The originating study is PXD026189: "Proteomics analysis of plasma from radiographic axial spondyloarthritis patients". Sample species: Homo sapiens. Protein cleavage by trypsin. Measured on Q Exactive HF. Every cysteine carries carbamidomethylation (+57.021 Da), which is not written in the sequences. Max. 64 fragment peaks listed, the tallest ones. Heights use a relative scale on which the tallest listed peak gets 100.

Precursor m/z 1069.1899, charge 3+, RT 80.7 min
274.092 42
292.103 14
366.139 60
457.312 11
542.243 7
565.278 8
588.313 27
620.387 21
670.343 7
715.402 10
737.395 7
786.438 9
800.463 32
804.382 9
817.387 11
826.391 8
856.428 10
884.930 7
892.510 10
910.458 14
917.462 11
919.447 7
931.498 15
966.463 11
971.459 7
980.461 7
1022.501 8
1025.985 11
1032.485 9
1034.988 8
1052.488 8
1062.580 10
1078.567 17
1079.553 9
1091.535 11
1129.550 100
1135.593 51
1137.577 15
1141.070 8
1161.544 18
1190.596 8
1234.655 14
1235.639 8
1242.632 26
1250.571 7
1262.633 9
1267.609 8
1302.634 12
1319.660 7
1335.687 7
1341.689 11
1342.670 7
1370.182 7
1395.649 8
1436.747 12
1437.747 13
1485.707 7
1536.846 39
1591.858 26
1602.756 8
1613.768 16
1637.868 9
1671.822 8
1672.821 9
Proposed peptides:
1) HQGTITVNEEGTQ(+0.98)ATTVTTVGFMPLSTQVR picked at isotope +1, probability 20%
2) HQGTITVN(+0.98)EEGTQ(+0.98)ATTVTTVGFMPLSTQVR, probability 5%
Neutral mass: 3204.548 Da (M+1 peak)
What each peak is (best match): 800.463 = y7, 931.498 = y8 +M, 1078.567 = y9 +F, 1135.593 = y10 +G, 1234.655 = y11 +V, 1335.687 = y12 +T, 1436.747 = y13 +T, 737.395 = b7, 980.461 = b9 +NE, 1267.609 = b12 +EGT, 884.930 = b17++, 1250.571 = b12-NH3, 826.391 = b16-H2O++, 1342.670 = b26-H2O++, 1437.747 = y13 isotope